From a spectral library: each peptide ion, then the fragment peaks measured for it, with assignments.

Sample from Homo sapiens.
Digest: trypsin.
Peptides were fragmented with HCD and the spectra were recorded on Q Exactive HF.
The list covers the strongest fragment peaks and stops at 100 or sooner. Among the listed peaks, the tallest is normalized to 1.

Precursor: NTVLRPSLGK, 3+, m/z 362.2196
120.081;0.10
126.055;0.05
129.066;0.10
129.102;0.65 <y1-H2O>
130.086;0.45 <y1-NH3>
134.993;0.06
136.076;0.17
138.055;0.03
141.102;0.03
143.082;0.15
143.118;0.08
147.113;0.40 <y1>
150.988;0.03
153.066;0.03
155.118;0.06
157.097;0.04
166.061;0.06
167.082;0.06
170.092;0.06
171.076;0.17
173.128;0.21
175.108;0.03
175.119;0.15
181.061;0.04
183.113;0.18
185.092;0.05
185.165;0.67
186.124;0.14 <y2-H2O>
187.108;0.07 <y2-NH3>
187.144;0.11
188.103;0.17 <a2>
193.097;0.04
195.077;0.03
198.087;0.07 <b2-H2O>
201.123;0.05
204.134;0.38 <y2>
210.025;0.06
211.108;0.09
213.160;0.12
215.139;0.04
216.098;0.10 <b2>
218.150;0.04
219.076;0.04
223.155;0.08
234.124;0.07
237.087;0.13
251.150;0.51
253.118;0.10
253.166;0.16
258.145;0.03 <internal SLG>
260.197;0.16
269.161;0.04
270.145;0.03
270.193;0.08
293.852;0.06
294.182;0.09
299.195;0.05
312.215;0.03
313.189;0.03
317.218;0.06 <y3>
329.206;0.21 <y6++>
341.210;0.16
344.015;0.03
364.234;0.37
369.261;0.07 <internal VLR>
385.748;1.00 <y7++>
395.750;0.03
397.256;0.20
404.251;0.05 <y4>
417.244;0.04
435.282;0.33 <y8++>
438.258;0.05
447.264;0.07
454.277;0.07 <internal LRPS>
477.320;0.06
485.806;0.07 <y9++>
490.798;0.08
501.303;0.18 <y5>
508.287;0.04
510.340;0.59
520.317;0.03
539.366;0.10
553.348;0.05
567.362;0.08
587.351;0.04
596.388;0.03
623.424;0.30
624.381;0.16
638.435;0.10
642.393;0.11
657.404;0.06 <y6>
664.370;0.03
666.430;0.06
695.454;0.04
723.451;0.09
739.484;0.03
741.463;0.05
749.470;0.04
770.488;0.15 <y7>
780.470;0.05
Confidence: confident, 99%